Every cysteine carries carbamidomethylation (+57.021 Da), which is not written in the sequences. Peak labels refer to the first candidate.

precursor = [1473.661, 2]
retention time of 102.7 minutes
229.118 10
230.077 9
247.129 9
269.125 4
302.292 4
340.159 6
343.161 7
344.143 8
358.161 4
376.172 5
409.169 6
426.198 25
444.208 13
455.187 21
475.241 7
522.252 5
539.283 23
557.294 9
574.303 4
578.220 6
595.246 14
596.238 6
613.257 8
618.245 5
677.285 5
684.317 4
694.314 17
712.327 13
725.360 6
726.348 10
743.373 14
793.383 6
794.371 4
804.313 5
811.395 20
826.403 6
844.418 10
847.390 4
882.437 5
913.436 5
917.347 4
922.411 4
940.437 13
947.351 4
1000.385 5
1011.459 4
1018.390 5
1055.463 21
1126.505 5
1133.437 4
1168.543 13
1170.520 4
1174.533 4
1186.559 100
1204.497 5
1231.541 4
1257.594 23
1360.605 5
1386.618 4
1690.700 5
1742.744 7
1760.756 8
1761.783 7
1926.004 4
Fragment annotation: 229.12 = y2-H2O; 230.08 = b2; 247.13 = y2; 269.13 = internal PGN; 340.16 = internal APGN; 343.16 = b3; 344.14 = internal VED; 358.16 = y3-H2O; 376.17 = y3; 426.20 = b4-H2O; 444.21 = b4; 455.19 = internal PGNAD; 475.24 = y4; 539.28 = b5-H2O; 557.29 = b5; 574.30 = y5; 725.36 = b6-H2O; 726.35 = b6-NH3; 743.37 = b6; 826.40 = b7-H2O; 844.42 = b7; 913.44 = b8-H2O; 1168.54 = y12-H2O; 1174.53 = b10; 1186.56 = y12; 1257.59 = y13; 1360.61 = b12; 1742.74 = b16-H2O; 1760.76 = b16
Peptide call: DNLTLWTSDQGEAEEAPGNADGTVVEDL, 99%
Modified residues: none | Share of listed intensity explained: 61% | Protein match: 14-3-3-like protein (1433:1, D7FN58) | Species: Ectocarpus siliculosus | Neutral mass: 2945.307 Da

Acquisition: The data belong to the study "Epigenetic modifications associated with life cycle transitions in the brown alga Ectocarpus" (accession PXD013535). Taxon: Ectocarpus siliculosus. Sample details: strain: Ec32; material: histones from isolated nuclei; extract: acid-extracted histones, SDS-PAGE gel band, protease digest. Enzyme used for proteolysis: trypsin. Mass spectrometer Q Exactive HF-X, fragmentation HCD.